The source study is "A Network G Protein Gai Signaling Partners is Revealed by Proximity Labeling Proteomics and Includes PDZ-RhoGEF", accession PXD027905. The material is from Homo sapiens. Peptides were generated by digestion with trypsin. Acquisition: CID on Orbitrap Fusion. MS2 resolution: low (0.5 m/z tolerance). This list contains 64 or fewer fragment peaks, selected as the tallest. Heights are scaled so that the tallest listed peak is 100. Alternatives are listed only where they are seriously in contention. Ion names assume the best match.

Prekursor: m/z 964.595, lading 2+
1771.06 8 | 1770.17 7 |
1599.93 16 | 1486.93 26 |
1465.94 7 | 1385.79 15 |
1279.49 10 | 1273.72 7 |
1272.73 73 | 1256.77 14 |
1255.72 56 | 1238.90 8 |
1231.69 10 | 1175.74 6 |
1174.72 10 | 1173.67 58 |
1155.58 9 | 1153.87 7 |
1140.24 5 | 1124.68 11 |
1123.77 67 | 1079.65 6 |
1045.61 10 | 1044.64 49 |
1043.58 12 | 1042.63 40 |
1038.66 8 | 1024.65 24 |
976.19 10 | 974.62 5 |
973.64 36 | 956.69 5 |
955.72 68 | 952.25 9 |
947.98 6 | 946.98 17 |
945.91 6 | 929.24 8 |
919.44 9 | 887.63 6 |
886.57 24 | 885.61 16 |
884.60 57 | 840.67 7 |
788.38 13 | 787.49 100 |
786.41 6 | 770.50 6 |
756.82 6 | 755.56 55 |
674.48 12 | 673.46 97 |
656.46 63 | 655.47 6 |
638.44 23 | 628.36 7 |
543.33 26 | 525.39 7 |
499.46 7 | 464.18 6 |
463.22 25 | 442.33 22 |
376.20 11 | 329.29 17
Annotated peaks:
376.20	y1
463.22	y2
673.46	y4
787.49	y5
886.57	y6
973.64	y7
1044.64	y8
1173.67	y9
1272.73	y10
1385.79	y11
1486.93	y12
1599.93	y13
329.29	b1
442.33	b2
543.33	b3
656.46	b4
755.56	b5
884.60	b6
1042.63	b8
1255.72	b10
1465.94	b12
655.47	y4-H2O
770.50	y5-NH3
1155.58	y9-H2O
525.39	b3-H2O
638.44	b4-H2O
1024.65	b8-H2O
1123.77	b9-H2O
955.72	parent-H2O^2
464.18	y2 iso1
674.48	y4 iso1
788.38	y5 iso1
885.61	b6 iso1
887.63	y6 iso1
974.62	y7 iso1
1043.58	b8 iso1
1045.61	y8 iso1
1124.68	b9-H2O iso1
1174.72	y9 iso1
1256.77	b10 iso1
1273.72	y10 iso1
Rank 1: [+229.1629]-VLTIVEASVNPISK[+229.1629]
Confidence: secure
Next best: none close
Matched intensity: 87% | Bond coverage: 12 of 13 | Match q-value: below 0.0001 | From protein: Erbin (ERBIN, Q96RT1) | Location: 116-129